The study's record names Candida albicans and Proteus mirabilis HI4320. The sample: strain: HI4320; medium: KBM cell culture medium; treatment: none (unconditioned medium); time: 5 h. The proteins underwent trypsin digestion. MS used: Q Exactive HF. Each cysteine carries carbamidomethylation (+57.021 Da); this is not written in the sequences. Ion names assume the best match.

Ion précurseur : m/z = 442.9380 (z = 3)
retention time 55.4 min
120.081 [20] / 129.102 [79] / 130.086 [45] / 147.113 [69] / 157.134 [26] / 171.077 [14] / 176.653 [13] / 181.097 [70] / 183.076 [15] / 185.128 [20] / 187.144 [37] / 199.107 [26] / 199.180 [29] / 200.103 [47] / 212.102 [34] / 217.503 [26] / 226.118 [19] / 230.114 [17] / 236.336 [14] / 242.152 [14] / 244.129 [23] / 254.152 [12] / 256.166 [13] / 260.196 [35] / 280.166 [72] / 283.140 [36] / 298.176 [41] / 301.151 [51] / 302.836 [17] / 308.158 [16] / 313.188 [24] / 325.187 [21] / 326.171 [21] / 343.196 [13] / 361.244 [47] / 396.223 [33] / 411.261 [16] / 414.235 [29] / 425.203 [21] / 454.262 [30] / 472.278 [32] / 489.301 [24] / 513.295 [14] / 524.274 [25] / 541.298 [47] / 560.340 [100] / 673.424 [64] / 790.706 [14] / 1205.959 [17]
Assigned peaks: 147.113 (y1 +K); 260.196 (y2 +I); 361.244 (y3 +T); 489.301 (y4 +Q); 560.340 (y5 +A); 673.424 (y6 +L); 244.129 (b2 +DK); 541.298 (b5 +PTV); 129.102 (y1-18); 130.086 (y1-17); 472.278 (y4-17); 226.118 (b2-18); 425.203 (b4-17); 524.274 (b5-17); 313.188 (a3); 280.166 (internal PTV-18); 283.140 (internal AQT-18); 298.176 (internal PTV); 301.151 (internal AQT); 325.187 (internal QTI-18); 343.196 (internal QTI); 411.261 (internal PTVI); 414.235 (internal LAQT)
Best candidate: DKPTVILAQTIK
Confidence: very high, 99%
Other contenders: -
Elemental formula: C60H107N15O18
Mass error: +0.2 ppm
Intensity explained: 61%
Bonds covered: 8 of 11
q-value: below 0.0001
Source protein: Pyruvate dehydrogenase E1 component (aceE, B4F0Y8)
Location: 383-394
Organism: Proteus mirabilis
Residues whose order the peaks leave open: D1-K2, P3-V5